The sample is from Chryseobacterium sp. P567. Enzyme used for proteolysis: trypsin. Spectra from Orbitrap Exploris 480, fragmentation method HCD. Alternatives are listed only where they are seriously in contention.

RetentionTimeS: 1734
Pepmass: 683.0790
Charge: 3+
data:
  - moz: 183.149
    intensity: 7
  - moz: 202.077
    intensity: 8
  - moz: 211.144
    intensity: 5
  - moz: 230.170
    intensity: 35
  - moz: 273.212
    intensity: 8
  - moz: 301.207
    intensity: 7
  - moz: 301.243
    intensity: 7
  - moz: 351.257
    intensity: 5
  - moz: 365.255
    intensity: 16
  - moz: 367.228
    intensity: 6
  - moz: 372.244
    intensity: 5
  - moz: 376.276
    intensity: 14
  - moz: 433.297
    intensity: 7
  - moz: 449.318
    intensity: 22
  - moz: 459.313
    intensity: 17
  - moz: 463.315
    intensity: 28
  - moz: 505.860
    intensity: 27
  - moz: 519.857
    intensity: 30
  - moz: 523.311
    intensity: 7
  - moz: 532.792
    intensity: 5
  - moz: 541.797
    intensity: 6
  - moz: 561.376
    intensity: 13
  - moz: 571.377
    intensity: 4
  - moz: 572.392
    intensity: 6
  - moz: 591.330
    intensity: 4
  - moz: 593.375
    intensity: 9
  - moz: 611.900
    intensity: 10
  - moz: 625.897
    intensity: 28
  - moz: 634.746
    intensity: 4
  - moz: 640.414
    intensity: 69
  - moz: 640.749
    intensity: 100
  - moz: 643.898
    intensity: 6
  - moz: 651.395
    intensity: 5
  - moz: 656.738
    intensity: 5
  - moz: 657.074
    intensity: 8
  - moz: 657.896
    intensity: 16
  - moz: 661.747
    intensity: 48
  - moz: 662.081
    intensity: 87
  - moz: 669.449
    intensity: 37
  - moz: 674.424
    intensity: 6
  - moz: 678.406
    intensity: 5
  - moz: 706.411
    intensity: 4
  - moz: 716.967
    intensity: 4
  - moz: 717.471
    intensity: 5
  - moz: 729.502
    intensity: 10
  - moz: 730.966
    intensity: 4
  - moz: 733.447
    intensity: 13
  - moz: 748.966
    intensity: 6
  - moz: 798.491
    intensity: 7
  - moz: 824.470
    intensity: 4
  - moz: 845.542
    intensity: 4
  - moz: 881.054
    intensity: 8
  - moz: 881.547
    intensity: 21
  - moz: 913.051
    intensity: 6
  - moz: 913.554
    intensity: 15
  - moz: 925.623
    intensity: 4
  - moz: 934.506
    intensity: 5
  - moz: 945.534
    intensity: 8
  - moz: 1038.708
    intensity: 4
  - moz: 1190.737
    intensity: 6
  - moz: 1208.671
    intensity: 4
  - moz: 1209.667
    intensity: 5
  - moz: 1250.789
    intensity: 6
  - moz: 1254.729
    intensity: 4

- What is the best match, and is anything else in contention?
  * [TMT6plex]-AAK[TMT6plex]PVIM[Oxidation]EPIM[Oxidation]K[TMT6plex]: confident

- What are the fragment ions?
  intact tag 230.170; a1 273.212; b1 301.207; b3^2+ 365.255; y4^2+ 367.228; b2 372.244; y1 376.276; y2-64 459.313; b5^2+ 463.315; b6^2+ 519.857; y2 523.311; b7^2+ 593.375; b8^2+ 657.896; parent-64^3+ 661.747; parent-64^3+ isotope 662.081; y4-64 669.449; b3 729.502; y4 733.447; y5-64 798.491; b5 925.623; b6 1038.708; b8-64 1250.789; y9-64 1254.729